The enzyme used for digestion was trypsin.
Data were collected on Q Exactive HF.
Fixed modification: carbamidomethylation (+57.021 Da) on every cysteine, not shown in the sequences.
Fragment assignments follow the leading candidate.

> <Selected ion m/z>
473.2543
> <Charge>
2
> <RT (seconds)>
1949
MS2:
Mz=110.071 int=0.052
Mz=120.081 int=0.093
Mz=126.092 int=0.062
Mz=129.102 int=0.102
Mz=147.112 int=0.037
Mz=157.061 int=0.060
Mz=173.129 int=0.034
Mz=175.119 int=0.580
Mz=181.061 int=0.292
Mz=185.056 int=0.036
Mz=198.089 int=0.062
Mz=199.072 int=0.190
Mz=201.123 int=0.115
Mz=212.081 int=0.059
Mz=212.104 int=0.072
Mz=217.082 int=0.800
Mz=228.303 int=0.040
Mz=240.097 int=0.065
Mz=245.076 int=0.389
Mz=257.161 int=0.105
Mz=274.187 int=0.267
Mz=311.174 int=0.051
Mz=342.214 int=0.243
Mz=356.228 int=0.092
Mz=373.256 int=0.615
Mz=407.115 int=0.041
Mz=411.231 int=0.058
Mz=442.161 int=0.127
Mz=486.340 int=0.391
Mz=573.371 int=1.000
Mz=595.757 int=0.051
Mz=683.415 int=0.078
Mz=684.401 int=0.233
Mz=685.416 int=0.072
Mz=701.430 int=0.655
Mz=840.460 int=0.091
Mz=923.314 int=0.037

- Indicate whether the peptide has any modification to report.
  Modifications to report: none.

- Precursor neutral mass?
  The calculation (m/z − 1.00728) × 2 returns 944.494 Da.

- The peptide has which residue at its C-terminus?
  R (arginine).

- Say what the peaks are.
  SL-CO internal (173.13); y1 (175.12); SL internal (201.12); a2 (217.08); b2 (245.08); y2-NH3 (257.16); y2 (274.19); y6-H2O^2 (342.21); y3-NH3 (356.23); y3 (373.26); b4-H2O (442.16); y4 (486.34); y5 (573.37); y6-H2O (683.42); y6-NH3 (684.40); y6 (701.43)

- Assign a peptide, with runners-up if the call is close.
  DEQSLVVR - almost certain

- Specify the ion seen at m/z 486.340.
  m/z 486.340 is due to y4, that is, the last 4 residues (LVVR), charge 1+.

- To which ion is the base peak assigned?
  The annotation at m/z 573.371 is y5, which stands for the last 5 residues (SLVVR), charge 1+.